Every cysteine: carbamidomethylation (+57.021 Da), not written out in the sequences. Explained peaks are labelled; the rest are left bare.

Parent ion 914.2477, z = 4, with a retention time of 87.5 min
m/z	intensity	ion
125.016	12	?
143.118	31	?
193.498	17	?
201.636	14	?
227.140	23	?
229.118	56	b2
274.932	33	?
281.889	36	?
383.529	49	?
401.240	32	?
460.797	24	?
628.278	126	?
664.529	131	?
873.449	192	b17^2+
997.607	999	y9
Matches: {"DLVTAVGQHCPGAVLNIISNPVNSTVPIAAEQLKK": "weak"}
Neutral mass: 3652.962 Da

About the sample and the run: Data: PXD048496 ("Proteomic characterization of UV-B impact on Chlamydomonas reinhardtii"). The biological material was derived from Chlamydomonas reinhardtii. Recorded for this sample: material: cells, membrane-enriched pellet; treatment: UV-B; time: 16 h; medium: High Salt Medium. Protease for the digest: trypsin. The measurements were made on Q Exactive HF.